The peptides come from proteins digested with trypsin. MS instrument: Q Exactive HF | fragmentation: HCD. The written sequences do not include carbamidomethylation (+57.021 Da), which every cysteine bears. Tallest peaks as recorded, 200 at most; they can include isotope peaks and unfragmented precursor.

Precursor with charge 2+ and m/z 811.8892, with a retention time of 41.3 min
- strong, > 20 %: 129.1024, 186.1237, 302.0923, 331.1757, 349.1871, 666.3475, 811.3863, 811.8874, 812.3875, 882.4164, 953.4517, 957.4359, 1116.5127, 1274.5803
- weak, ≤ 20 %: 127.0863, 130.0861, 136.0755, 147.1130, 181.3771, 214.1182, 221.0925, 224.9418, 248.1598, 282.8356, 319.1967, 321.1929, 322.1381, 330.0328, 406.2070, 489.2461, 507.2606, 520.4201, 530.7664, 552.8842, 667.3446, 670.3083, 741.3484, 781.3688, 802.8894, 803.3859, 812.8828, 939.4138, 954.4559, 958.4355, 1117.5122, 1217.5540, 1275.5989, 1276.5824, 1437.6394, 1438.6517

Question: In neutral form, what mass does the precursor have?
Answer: 1621.764 Da, from (m/z − 1.00728) × 2.

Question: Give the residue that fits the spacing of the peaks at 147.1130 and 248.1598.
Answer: Difference 101.0468, in line with threonine (T) (residue mass 101.0477).

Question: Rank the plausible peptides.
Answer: GKYGTYATDPSYATK
ID confidence: confident, 99%

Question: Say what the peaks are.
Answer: y6 666.3475, parent++ 811.8874, b2 186.1237, y1-H2O 129.1024, parent++ isotope 812.3875, b9 957.4359, y10 1116.5127, b3 349.1871, y9 953.4517, y12 1274.5803, y8 882.4164, b3-H2O 331.1757, y2 248.1598, y13 1437.6394, y3 319.1967, y6 isotope 667.3446, imm Y 136.0755, b7 741.3484, b5-H2O 489.2461, y10 isotope 1117.5122, internal-YGT 322.1381, y13 isotope 1438.6517, y1 147.1130, parent-H2O++ 802.8894, y9 isotope 954.4559, y7 781.3688, b5 507.2606, b4 406.2070, y11 1217.5540, b6 670.3083, parent-H2O++ isotope 803.3859, a3 321.1929, b9-H2O 939.4138, b9 isotope 958.4355, y1-NH3 130.0861, parent++ 2nd isotope 812.8828, internal-YG 221.0925

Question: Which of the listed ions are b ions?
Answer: b2, b3, b4, b5, b6, b7 and b9.

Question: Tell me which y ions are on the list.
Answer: y1, y2, y3, y6, y7, y8, y9, y10, y11, y12 and y13.

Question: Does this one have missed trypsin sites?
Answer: 1 left uncut: after K2.